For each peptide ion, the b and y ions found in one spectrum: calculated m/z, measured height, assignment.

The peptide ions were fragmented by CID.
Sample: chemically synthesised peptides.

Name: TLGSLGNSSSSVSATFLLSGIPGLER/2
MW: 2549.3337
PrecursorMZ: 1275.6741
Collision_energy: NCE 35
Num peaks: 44
359.193 1 b4
417.246 9 y3
472.277 10 b5
474.267 26 y4
529.298 4 b6
571.320 999 y5
643.341 10 b7
684.404 36 y6
687.393 6 y13(2+)
730.373 18 b8
730.909 18 y14(2+)
741.425 254 y7
780.443 1 y15(2+)
817.405 6 b9
823.959 8 y16(2+)
828.457 549 y8
867.475 5 y17(2+)
904.437 13 b10
941.541 330 y9
954.507 8 y19(2+)
991.469 19 b11
1011.529 3 y20(2+)
1054.625 300 y10
1090.537 53 b12
1096.582 28 y22(2+)
1168.608 104 y24(2+)
1177.570 25 b13
1201.694 215 y11
1248.607 75 b14
1302.742 261 y12
1349.654 32 b15
1373.779 130 y13
1460.811 603 y14
1496.723 40 b16
1559.879 78 y15
1609.807 60 b17
1646.911 115 y16
1722.891 72 b18
1733.943 90 y17
1809.923 47 b19
1820.975 86 y18
1866.944 25 b20
1908.007 59 y19
1980.028 412 b21

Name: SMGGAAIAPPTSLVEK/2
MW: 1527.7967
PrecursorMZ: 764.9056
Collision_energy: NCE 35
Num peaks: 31
219.080 6 b2
276.101 40 b3
276.155 40 y2
333.123 32 b4
375.224 46 y3
404.160 57 b5
471.269 35 y9(2+)
475.197 100 b6
488.308 30 y4
563.329 33 y11(2+)
575.340 53 y5
588.281 254 b7
627.359 61 y13(2+)
655.869 94 y14(2+)
659.318 367 b8
676.388 46 y6
721.390 131 y15(2+)
756.371 764 b9
773.440 10 y7
853.424 15 b10
870.493 999 y8
941.530 769 y9
954.471 25 b11
1041.503 33 b12
1054.614 231 y10
1125.651 118 y11
1154.587 47 b13
1196.688 11 y12
1253.656 64 b14
1253.710 64 y13
1382.698 50 b15

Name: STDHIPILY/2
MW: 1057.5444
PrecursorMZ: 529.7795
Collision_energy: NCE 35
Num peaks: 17
182.081 358 y1
189.087 2 b2
295.165 256 y2
304.114 1 b3
382.701 38 b7(2+)
408.249 9 y3
439.243 440 b8(2+)
441.173 5 b4
486.263 1 y8(2+)
505.302 77 y4
554.257 104 b5
618.386 4 y5
651.310 14 b6
755.445 1 y6
764.394 448 b7
870.472 7 y7
877.478 999 b8

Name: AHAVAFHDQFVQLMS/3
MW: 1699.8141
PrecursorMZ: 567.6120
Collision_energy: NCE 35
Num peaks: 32
190.108 1 b4(2+)
209.103 16 b2
237.090 22 y2
280.140 7 b3
299.161 1 b6(2+)
350.174 9 y3
367.690 6 b7(2+)
379.209 3 b4
425.204 8 b8(2+)
450.246 5 b5
478.233 17 y4
489.233 354 b9(2+)
552.761 11 y9(2+)
562.767 1 b10(2+)
577.301 1 y5
597.314 3 b6
612.301 56 b11(2+)
626.295 2 y10(2+)
661.814 2 y11(2+)
676.331 156 b12(2+)
711.348 2 y12(2+)
724.370 8 y6
732.873 999 b13(2+)
798.393 114 b14(2+)
815.396 1 y14(2+)
849.400 1 b8
852.428 1 y7
967.455 1 y8
977.459 1 b9
1124.527 1 b10
1223.596 3 b11
1351.654 1 b12

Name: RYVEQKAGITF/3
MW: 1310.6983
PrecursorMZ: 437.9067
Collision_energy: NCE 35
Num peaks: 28
166.086 124 y1
210.124 1 b3(2+)
267.134 44 y2
274.645 5 b4(2+)
318.689 1 y6(2+)
320.172 3 b2
338.674 9 b5(2+)
380.218 3 y3
382.719 22 y7(2+)
402.722 19 b6(2+)
419.240 24 b3
438.240 1 b7(2+)
447.240 1 y8(2+)
466.751 6 b8(2+)
496.774 1 y9(2+)
508.277 20 y5
523.293 99 b9(2+)
548.283 20 b4
573.817 999 b10(2+)
578.306 4 y10(2+)
636.372 12 y6
676.341 23 b5
764.430 5 y7
804.436 1 b6
875.473 1 b7
893.473 1 y8
932.495 1 b8
992.541 1 y9

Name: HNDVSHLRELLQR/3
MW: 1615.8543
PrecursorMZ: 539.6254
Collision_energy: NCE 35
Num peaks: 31
175.119 35 y1
184.072 1 b3(2+)
208.634 3 y3(2+)
252.109 86 b2
265.176 5 y4(2+)
277.122 17 b5(2+)
303.178 25 y2
345.651 15 b6(2+)
367.136 51 b3
402.193 10 b7(2+)
416.262 27 y3
464.290 28 y7(2+)
466.204 30 b4
480.244 34 b8(2+)
529.346 39 y4
544.765 6 b9(2+)
553.237 17 b5
576.336 37 y9(2+)
601.307 34 b10(2+)
625.870 297 y10(2+)
657.849 39 b11(2+)
658.388 51 y5
683.383 478 y11(2+)
690.295 17 b6
721.879 74 b12(2+)
740.405 999 y12(2+)
803.379 19 b7
814.489 5 y6
927.573 1 y7
1064.632 1 y8
1201.607 1 b10

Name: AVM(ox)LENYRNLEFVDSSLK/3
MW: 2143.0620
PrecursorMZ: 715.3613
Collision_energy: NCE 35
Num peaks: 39
260.197 13 y2
275.148 10 y5(2+)
318.148 133 b3
347.229 14 y3
398.216 24 y7(2+)
431.232 49 b4
434.261 70 y4
462.737 3 y8(2+)
497.245 56 b8(2+)
519.279 20 y9(2+)
549.288 169 y5
554.266 158 b9(2+)
560.275 82 b5
576.301 13 y10(2+)
610.808 544 b10(2+)
648.356 270 y6
654.351 132 y11(2+)
674.318 60 b6
675.330 750 b11(2+)
748.864 242 b12(2+)
792.904 265 y13(2+)
795.425 647 y7
798.398 79 b13(2+)
837.381 41 b7
855.911 29 b14(2+)
857.426 430 y14(2+)
899.427 17 b15(2+)
913.968 934 y15(2+)
924.467 379 y8
942.943 21 b16(2+)
987.485 999 y16(2+)
993.482 36 b8
999.485 18 b17(2+)
1037.551 37 y9
1107.525 21 b9
1151.594 44 y10
1220.609 15 b10
1349.652 23 b11
1496.720 8 b12

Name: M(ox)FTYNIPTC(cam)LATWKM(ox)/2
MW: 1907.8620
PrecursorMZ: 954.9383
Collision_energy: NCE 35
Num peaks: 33
294.148 40 y2
295.111 27 b2
396.159 25 b3
463.217 4 y7(2+)
480.228 37 y3
559.222 14 b4
562.267 6 y9(2+)
581.275 105 y4
618.809 4 y10(2+)
652.312 64 y5
673.265 42 b5
675.831 12 y11(2+)
757.363 18 y12(2+)
765.396 37 y6
786.349 398 b6
807.886 37 y13(2+)
872.415 15 b14(2+)
881.421 20 y14(2+)
883.402 23 b7
925.427 39 y7
984.450 5 b8
1026.475 21 y8
1123.527 999 y9
1144.480 10 b9
1236.612 116 y10
1257.564 46 b10
1328.601 65 b11
1350.654 113 y11
1429.649 43 b12
1513.718 53 y12
1614.766 21 y13
1615.728 73 b13
1743.823 2 b14

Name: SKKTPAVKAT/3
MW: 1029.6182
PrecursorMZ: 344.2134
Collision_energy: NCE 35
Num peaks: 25
120.066 153 y1
191.103 46 y2
216.134 386 b2
223.142 130 b4(2+)
245.155 10 y5(2+)
271.668 116 b5(2+)
293.682 999 y6(2+)
307.187 255 b6(2+)
319.198 165 y3
344.205 64 y7(2+)
344.229 64 b3
356.721 52 b7(2+)
408.253 226 y8(2+)
418.266 473 y4
420.769 107 b8(2+)
445.277 215 b4
456.287 403 b9(2+)
472.300 85 y9(2+)
489.303 250 y5
542.330 2 b5
586.356 243 y6
613.367 11 b6
687.404 18 y7
712.435 29 b7
815.499 2 y8

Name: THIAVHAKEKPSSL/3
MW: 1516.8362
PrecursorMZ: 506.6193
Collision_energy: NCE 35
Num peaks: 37
212.121 1 b4(2+)
219.134 7 y2
239.114 153 b2
266.160 1 y5(2+)
306.166 2 y3
330.185 44 b6(2+)
330.682 44 y6(2+)
352.198 64 b3
365.703 17 b7(2+)
394.729 12 y7(2+)
403.219 31 y4
423.235 14 b4
429.751 24 b8(2+)
430.248 47 y8(2+)
494.272 62 b9(2+)
498.777 58 y9(2+)
522.303 26 b5
531.314 26 y5
548.311 40 y10(2+)
558.320 16 b10(2+)
583.830 254 y11(2+)
606.846 4 b11(2+)
640.372 999 y12(2+)
650.362 14 b12(2+)
659.362 21 b6
660.356 39 y6
693.878 10 b13(2+)
708.902 13 y13(2+)
730.399 7 b7
788.451 39 y7
858.494 1 b8
859.488 32 y8
987.537 1 b9
996.547 5 y9
1095.616 1 y10
1115.632 1 b10
1166.653 1 y11

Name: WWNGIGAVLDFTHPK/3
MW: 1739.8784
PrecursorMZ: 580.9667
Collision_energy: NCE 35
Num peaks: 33
191.116 1 y3(2+)
244.166 80 y2
315.174 21 y5(2+)
373.166 129 b2
381.224 34 y3
429.229 103 y7(2+)
478.764 48 y8(2+)
482.272 61 y4
487.209 19 b3
514.282 17 y9(2+)
542.793 111 y10(2+)
544.230 62 b4
599.335 22 y11(2+)
627.846 149 y12(2+)
629.341 123 y5
657.314 14 b5
684.867 999 y13(2+)
714.336 13 b6
744.367 227 y6
749.367 76 b13(2+)
777.907 340 y14(2+)
785.373 42 b7
797.894 573 b14(2+)
857.452 149 y7
884.441 39 b8
956.520 29 y8
997.525 3 b9
1027.557 8 y9
1084.579 26 y10
1112.552 7 b10
1197.663 1 y11
1254.684 1 y12
1360.668 1 b12

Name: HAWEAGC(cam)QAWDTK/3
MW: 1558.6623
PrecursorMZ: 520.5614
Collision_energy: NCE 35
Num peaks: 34
182.097 4 y3(2+)
198.095 9 b3(2+)
209.103 26 b2
248.160 136 y2
262.616 18 b4(2+)
275.137 214 y4(2+)
298.135 47 b5(2+)
310.656 46 y5(2+)
326.646 103 b6(2+)
363.187 392 y3
374.685 168 y6(2+)
395.183 37 b3
406.661 377 b7(2+)
454.700 157 y7(2+)
470.690 235 b8(2+)
483.211 294 y8(2+)
506.209 999 b9(2+)
524.225 43 b4
549.267 459 y4
583.251 43 y10(2+)
595.262 284 b5
599.248 393 b10(2+)
620.304 440 y5
652.284 201 b6
656.762 207 b11(2+)
676.290 97 y11(2+)
707.286 243 b12(2+)
748.362 337 y6
812.314 67 b7
908.393 26 y7
940.373 31 b8
965.415 43 y8
1011.410 47 b9
1036.452 2 y9

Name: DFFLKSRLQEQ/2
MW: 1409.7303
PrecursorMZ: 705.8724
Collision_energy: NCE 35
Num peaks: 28
263.103 255 b2
276.119 36 y2
326.179 2 b5(2+)
337.185 29 y5(2+)
404.178 25 y3
410.171 514 b3
444.749 81 y7(2+)
447.745 24 b7(2+)
501.291 207 y8(2+)
504.287 13 b8(2+)
517.262 26 y4
523.255 118 b4
568.317 70 b9(2+)
574.825 292 y9(2+)
632.838 323 b10(2+)
648.359 959 y10(2+)
651.350 14 b5
673.363 321 y5
738.382 61 b6
760.395 999 y6
888.490 743 y7
894.483 146 b7
1001.574 282 y8
1007.567 164 b8
1135.626 238 b9
1148.642 62 y9
1264.668 111 b10
1295.711 1 y10